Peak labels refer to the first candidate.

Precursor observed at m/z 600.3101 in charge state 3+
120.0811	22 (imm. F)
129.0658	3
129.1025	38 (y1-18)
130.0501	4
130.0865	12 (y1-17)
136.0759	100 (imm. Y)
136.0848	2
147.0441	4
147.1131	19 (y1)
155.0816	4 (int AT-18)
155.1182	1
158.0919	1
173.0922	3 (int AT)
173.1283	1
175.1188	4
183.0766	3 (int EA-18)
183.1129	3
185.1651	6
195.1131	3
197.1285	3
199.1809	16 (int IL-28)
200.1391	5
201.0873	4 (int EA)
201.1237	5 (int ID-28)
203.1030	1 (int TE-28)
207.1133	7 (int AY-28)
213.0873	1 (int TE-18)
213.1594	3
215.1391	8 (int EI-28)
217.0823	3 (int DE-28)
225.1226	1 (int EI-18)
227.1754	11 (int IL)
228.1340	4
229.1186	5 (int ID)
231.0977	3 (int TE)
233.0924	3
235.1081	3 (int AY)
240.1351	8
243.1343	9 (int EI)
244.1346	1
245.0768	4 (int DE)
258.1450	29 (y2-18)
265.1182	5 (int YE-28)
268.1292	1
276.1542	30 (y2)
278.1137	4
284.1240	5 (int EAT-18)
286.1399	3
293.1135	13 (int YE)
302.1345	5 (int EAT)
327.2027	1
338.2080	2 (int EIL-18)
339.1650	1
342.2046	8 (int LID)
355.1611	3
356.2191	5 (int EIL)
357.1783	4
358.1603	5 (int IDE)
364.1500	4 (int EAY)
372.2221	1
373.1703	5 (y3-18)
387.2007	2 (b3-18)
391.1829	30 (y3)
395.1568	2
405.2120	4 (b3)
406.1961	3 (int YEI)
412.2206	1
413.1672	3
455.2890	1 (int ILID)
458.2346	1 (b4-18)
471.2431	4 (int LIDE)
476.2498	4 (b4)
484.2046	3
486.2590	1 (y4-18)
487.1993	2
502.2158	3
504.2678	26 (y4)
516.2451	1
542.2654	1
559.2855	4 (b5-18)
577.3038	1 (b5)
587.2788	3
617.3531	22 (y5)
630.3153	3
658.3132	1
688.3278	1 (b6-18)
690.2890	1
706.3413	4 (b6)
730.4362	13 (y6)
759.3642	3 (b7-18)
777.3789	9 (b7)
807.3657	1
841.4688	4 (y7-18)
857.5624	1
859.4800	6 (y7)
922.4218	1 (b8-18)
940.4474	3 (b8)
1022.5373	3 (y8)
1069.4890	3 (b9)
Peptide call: FKEATEAYEILIDEK (almost certain)
Chemical formula: C82H127N17O28; Monoisotopic mass: 1797.9036 Da; Precursor mass error: +2.7 ppm; Explained intensity: 84%; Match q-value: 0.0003; Protein: Chaperone protein DnaJ (dnaJ, Q73Q15); Position in protein: 49-63; Protein's organism: Treponema denticola; Measured neutral mass: 1797.908 Da; Order not fixed by the main ion series: F1-E3

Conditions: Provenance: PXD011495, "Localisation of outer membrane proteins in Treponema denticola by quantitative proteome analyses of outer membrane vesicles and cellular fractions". This one is from Treponema denticola ATCC 35405. Sample conditions: strain: ATCC 35405. For digestion, trypsin was used. Instrument: Q Exactive; fragmentation: HCD.